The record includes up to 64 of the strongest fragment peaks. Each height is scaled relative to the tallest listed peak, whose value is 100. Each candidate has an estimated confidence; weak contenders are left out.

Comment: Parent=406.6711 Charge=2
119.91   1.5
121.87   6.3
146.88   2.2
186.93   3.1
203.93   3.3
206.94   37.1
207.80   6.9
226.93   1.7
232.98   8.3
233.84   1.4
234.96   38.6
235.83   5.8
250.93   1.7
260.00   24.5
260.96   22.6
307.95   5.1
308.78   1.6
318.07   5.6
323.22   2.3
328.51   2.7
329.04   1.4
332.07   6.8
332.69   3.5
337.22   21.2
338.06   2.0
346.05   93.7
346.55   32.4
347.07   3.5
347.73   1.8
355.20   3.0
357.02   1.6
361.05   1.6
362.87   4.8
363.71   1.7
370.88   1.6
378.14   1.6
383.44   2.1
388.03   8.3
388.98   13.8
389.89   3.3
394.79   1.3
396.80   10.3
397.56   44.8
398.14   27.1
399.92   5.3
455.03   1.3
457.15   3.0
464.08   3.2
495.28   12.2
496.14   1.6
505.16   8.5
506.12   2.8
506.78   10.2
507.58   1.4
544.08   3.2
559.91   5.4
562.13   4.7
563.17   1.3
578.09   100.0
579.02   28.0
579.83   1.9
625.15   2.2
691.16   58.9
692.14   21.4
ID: SFNRGEC (confidence 99%)
Formula: C32H49N11O12S
Calculated mass: 811.3283 Da
Error: -0.8 ppm
Matched intensity: 63%
Cleavages seen: 5 of 6
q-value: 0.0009
Measured neutral mass: 811.328 Da
Order not fixed by the main ion series: S1-F2
Peaks accounted for:
121.87,y1
307.95,y3
464.08,y4
578.09,y5
234.96,b2
505.16,b4
562.13,b5
691.16,b6
346.05,b6++
332.07,b3-NH3
544.08,b5-H2O
206.94,a2
232.98,y2-H2O or y4++
397.56,prec-H2O++
506.12,b4 M+1
563.17,b5 M+1
579.02,y5 M+1
692.14,b6 M+1

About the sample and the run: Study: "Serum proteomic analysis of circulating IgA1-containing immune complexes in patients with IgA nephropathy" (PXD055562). The sample was obtained from Homo sapiens. The proteins underwent trypsin digestion. MS/MS acquired on LTQ Orbitrap Velos. The fragment scans are low resolution (about ±0.5 m/z).